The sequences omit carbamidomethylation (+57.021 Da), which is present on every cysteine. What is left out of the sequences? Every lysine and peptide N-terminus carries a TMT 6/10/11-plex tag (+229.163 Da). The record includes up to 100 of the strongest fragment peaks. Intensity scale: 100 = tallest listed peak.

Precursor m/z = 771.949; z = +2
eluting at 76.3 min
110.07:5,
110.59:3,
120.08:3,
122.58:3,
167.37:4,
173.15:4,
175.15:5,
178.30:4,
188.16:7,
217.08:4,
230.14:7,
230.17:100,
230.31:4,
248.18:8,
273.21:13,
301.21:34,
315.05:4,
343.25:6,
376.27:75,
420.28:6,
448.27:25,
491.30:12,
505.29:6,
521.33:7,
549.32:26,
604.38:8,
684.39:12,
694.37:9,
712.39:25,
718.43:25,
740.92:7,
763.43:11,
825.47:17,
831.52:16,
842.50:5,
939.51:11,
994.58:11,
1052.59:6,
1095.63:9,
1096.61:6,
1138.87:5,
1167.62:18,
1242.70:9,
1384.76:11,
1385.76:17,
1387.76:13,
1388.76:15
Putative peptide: AFTYINLDK
Probability correct: 99%
Monoisotopic mass: 1541.8859 Da
Bond coverage: 8 of 8
Residues the ladder does not order: none
Peaks accounted for:
376.27 y1
491.30 y2
604.38 y3
718.43 y4
831.52 y5
994.58 y6
1095.63 y7
1242.70 y8
301.21 b1
448.27 b2
549.32 b3
712.39 b4
825.47 b5
939.51 b6
1052.59 b7
1167.62 b8
694.37 b4-H2O
273.21 a1
420.28 a2
521.33 a3
684.39 a4
763.43 p-NH3^2
120.08 immonium F
230.17 intact tag

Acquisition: The study covers Homo sapiens and Mus musculus. Sample details: method: TMT isobaric labelling, high pH reversed-phase fractionation, nanoLC-MS/MS DDA; fraction: fraction 7. For digestion, trypsin was used. Ions fragmented via HCD.